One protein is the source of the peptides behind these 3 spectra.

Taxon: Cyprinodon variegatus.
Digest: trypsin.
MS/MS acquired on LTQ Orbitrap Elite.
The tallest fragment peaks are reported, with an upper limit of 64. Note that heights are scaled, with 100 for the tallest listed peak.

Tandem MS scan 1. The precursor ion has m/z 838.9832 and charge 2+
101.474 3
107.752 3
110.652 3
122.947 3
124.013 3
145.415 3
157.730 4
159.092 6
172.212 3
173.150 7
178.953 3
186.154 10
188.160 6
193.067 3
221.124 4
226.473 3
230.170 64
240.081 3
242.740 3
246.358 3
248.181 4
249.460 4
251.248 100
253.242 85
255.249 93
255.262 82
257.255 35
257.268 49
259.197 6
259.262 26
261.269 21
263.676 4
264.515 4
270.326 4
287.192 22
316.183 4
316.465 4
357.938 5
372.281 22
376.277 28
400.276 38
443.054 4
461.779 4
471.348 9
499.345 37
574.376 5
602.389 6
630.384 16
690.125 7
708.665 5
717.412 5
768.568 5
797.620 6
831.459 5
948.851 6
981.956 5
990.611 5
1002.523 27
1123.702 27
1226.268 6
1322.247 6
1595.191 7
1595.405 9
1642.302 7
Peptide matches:
1. [TMT6plex]-GLVMSNGNLWK[TMT6plex] (99%)
Fragment matches: 159.09: Imm-W, 230.17: intact tag, 259.20: a1, 287.19: b1, 372.28: a2, 376.28: y1, 400.28: b2, 471.35: a3, 499.35: b3, 602.39: a4, 630.38: b4, 717.41: b5, 831.46: b6, 1002.52: b8

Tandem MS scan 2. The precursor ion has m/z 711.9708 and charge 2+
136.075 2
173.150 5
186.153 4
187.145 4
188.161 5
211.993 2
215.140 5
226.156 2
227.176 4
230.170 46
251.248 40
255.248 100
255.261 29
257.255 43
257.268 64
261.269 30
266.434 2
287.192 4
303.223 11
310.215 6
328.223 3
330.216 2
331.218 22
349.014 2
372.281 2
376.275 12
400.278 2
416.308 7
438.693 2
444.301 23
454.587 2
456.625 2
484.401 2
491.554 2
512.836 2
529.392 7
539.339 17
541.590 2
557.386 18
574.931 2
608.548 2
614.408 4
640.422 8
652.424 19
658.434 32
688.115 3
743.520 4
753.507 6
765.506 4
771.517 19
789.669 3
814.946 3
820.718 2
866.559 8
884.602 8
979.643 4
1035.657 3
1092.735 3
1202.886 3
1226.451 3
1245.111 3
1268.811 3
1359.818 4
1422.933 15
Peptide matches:
1. [TMT6plex]-TLLTILYK[TMT6plex] (99%)
Fragment matches: 136.08: Imm-Y, 230.17: intact tag, 303.22: a1, 310.22: internal-LLT-18, 328.22: internal-LLT, 331.22: b1, 376.28: y1, 416.31: a2, 444.30: b2, 529.39: a3, 539.34: y2, 557.39: b3, 640.42: b4-18, 652.42: y3, 658.43: b4, 743.52: a5, 753.51: b5-18, 765.51: y4, 771.52: b5, 866.56: y5, 884.60: b6, 979.64: y6, 1422.93: p

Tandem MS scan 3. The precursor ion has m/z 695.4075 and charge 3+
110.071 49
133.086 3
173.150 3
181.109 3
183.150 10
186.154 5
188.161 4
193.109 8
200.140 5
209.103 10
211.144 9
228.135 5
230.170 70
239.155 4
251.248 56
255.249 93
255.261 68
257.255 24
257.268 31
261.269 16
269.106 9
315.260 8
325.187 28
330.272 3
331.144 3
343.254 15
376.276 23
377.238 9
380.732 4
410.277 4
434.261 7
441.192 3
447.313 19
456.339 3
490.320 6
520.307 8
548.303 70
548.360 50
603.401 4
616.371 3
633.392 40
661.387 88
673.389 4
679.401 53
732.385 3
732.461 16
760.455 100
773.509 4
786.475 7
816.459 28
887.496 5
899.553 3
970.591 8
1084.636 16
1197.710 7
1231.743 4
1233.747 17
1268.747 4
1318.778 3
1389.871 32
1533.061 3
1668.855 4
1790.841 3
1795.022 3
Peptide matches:
1. [TMT6plex]-FGNIVPLNLAHMTAK[TMT6plex] (99%)
Fragment matches: 110.07: Imm-H, 181.11: internal-AH-28, 183.15: internal-PL-28, 200.14: internal-NI-28, 209.10: internal-AH, 211.14: internal-PL, 228.14: internal-NI, 230.17: intact tag, 269.11: internal-HM, 325.19: internal-PLN, 376.28: y1, 377.24: b1, 434.26: b2, 441.19: internal-AHMT, 447.31: y2, 520.31: a3, 548.30: b3, 548.36: y3, 633.39: a4, 661.39: b4, 679.40: y4, 732.46: a5, 760.46: b5, 816.46: y5, 887.50: y6, 970.59: b7, 1084.64: b8, 1197.71: b9, 1268.75: b10
Likely co-fragmented peptide: [TMT6plex]-LLC[Carbamidomethyl]GLLNK[TMT6plex], charge 2, m/z 694.94; its peaks: 456.34: b2, 490.32: y2, 603.40: y3, 616.37: b3, 673.39: b4, 773.51: y5, 786.48: b5, 899.55: b6

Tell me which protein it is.
Cytochrome P450 2J2-like (A0A3Q2CA23).

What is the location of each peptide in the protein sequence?
GLVMSNGNLWK (122-132), TLLTILYK (243-250), FGNIVPLNLAHMTAK (368-382).

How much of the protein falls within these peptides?
Of 498 residues, they cover 34 (7%).